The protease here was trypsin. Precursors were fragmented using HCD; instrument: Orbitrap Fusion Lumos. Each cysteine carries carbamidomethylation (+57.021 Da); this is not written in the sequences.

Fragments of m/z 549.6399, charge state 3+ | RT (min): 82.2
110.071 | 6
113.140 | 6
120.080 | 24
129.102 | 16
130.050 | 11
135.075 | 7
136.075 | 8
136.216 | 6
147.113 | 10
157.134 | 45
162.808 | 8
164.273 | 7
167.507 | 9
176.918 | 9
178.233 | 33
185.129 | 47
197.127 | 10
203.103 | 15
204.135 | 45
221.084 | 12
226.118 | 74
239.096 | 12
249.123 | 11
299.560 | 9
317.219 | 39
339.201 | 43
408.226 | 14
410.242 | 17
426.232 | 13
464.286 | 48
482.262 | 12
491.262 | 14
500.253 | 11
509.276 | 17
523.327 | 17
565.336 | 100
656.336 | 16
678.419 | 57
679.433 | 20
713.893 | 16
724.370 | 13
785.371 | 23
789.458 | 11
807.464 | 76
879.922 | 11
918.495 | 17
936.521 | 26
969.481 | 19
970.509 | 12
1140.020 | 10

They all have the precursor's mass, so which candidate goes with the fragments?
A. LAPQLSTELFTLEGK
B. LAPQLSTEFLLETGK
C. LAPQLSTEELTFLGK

Best fit: C
b and y ions matched: 7 for A, 7 for B and 12 for C.

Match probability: 99%
Fragment assignments:
147.113  y1
204.135  y2
317.219  y3
464.286  y4
565.336  y5
678.419  y6
807.464  y7
936.521  y8
185.129  b2
410.242  b4
523.327  b5
969.481  b9
129.102  y1-H2O
789.458  y7-H2O
918.495  y8-H2O
157.134  a2
226.118  internal-PQ
249.123  internal-TF
339.201  internal-PQL
120.080  F immonium